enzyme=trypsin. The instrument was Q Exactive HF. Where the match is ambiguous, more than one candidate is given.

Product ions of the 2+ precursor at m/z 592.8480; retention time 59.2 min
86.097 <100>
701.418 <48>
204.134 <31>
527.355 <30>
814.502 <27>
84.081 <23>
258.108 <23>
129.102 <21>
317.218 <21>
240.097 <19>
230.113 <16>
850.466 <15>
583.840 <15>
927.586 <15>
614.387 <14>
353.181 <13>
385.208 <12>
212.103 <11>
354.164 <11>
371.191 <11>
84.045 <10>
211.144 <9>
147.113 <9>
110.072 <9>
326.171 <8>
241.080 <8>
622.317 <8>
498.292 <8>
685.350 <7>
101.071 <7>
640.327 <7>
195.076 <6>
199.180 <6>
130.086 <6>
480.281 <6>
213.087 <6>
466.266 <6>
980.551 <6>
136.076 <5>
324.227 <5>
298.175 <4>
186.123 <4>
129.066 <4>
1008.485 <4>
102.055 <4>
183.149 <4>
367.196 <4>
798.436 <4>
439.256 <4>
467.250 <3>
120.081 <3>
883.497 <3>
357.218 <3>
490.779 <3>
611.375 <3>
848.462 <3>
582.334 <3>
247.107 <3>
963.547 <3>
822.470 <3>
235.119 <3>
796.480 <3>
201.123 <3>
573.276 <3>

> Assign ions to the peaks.
147.113: y1 +K, 204.134: y2 +G, 317.218: y3 +I, 527.355: y5 +PL, 614.387: y6 +S, 701.418: y7 +S, 814.502: y8 +I, 927.586: y9 +I, 258.108: b2 +QE, 371.191: b3 +I, 129.102: y1-H2O, 130.086: y1-NH3, 186.123: y2-H2O, 240.097: b2-H2O, 241.080: b2-NH3, 353.181: b3-H2O, 354.164: b3-NH3, 466.266: b4-H2O, 467.250: b4-NH3, 640.327: b6-H2O, 850.466: b8-H2O, 963.547: b9-H2O, 101.071: a1, 230.113: a2, 583.840: precursor-H2O²⁺, 183.149: PL-CO internal, 201.123: IS internal, 211.144: PL internal, 298.175: SPL internal, 324.227: PLI internal, 385.208: ISSP internal, 84.045: imm E-H2O, 84.081: imm K-NH3, 86.097: imm L/I, 102.055: imm E

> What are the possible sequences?
QEIISSPLIGK
Confidence in the match: 0.99

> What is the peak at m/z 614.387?
The peak at m/z 614.387 is assigned to y6, which represents the last 6 residues (SPLIGK), charge 1+.

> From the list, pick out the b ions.
b2 and b3.

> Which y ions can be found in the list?
y1, y2, y3, y5, y6, y7, y8 and y9.